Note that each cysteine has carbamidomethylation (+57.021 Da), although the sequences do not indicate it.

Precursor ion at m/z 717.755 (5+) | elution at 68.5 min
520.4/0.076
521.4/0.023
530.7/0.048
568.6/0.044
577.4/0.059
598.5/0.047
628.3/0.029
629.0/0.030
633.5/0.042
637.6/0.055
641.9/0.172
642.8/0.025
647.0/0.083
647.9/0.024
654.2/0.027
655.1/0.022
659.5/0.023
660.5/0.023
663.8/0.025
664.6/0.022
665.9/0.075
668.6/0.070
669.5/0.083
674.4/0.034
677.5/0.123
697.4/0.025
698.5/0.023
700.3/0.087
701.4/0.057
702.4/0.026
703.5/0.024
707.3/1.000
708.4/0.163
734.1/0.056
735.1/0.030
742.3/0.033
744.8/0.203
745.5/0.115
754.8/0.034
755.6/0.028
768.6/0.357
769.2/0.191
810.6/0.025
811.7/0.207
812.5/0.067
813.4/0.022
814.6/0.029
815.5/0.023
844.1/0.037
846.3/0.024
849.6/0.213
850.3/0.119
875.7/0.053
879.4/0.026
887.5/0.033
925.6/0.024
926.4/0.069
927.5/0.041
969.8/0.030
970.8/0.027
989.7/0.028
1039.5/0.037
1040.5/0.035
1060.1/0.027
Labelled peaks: y19+++ 707.3, y20+++ 744.8, y21+++ 768.6, y22+++ 811.7, y23+++ 849.6, b5 700.3, b7 926.4, b10++ 641.9, b11++ 677.5, b7 13C 927.5
Possible peptides:
1) LDRWEPELNEAIPNDERDTTMPAAMATTLRK (prob. 90%)
Modifications: none
Theoretical neutral mass: 3583.7399 Da
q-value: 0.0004
Residues whose order the peaks leave open: L1-E5, P6-E7, P13-K31

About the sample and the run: Peptides were generated by digestion with trypsin. The peptide ions were fragmented by CID; the mass spectrometer was LTQ Orbitrap Elite. Fragment m/z values are accurate only to about 0.5.